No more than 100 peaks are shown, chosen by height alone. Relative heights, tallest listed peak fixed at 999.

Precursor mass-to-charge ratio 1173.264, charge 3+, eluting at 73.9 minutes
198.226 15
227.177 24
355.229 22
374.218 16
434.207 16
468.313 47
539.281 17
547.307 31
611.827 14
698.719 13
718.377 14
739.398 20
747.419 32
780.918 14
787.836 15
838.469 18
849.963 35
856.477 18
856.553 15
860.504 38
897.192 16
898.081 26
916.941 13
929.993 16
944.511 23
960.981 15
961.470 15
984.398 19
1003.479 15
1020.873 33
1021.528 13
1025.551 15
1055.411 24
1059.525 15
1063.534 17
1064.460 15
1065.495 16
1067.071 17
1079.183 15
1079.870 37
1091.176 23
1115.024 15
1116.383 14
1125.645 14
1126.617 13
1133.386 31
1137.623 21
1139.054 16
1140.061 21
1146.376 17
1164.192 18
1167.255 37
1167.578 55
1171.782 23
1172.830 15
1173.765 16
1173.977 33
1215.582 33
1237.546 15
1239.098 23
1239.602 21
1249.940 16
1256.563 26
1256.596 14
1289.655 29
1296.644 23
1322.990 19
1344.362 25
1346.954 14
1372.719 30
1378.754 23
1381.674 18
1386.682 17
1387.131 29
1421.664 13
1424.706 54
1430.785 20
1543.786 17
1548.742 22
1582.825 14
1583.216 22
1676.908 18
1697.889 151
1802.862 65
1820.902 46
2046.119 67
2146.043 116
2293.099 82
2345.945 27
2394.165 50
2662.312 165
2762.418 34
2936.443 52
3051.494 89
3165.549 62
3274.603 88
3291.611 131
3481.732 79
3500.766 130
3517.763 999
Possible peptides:
* ILQIDSSVSFNTSHGSFPEVFTTYISLLADTK: probable, 90%
Modified residues: none
Elemental formula: C160H245N37O52
Explained intensity: 56%
Backbone bonds with an ion: 13 of 31
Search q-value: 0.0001
Source protein: DNA-dependent protein kinase catalytic subunit (PRKDC, P78527)
Protein positions: 1652-1683
Species: Homo sapiens
Neutral mass: 3516.770 Da
Peak labels: 3517.763 precursor; 2662.312 y24; 1697.889 y15; 3291.611 y30; 2146.043 b20; 3274.603 y30-NH3; 2293.099 b21; 1802.862 b17-H2O; 1424.706 y26(2+); 2394.165 b22; 468.313 b4; 1820.902 b17; 860.504 y8; 1167.255 precursor-H2O(3+); 747.419 y7; 547.307 y5; 1372.719 y12; 227.177 b2; 1239.098 b23-H2O(2+); 355.229 b3; 1239.602 b23-H2O(2+) M+1; 739.398 b7-H2O; 838.469 b8-H2O; 856.477 b8; 1063.534 y19(2+); 374.218 y7(2+); 1582.825 y14-H2O

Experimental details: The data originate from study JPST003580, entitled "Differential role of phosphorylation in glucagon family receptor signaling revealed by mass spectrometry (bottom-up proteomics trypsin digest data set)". Organism(s): Homo sapiens. Recorded for this sample: strain: FreeStyle 293-F; material: cells; treatment: vehicle (DMSO); time: 10 min. Digestion: trypsin.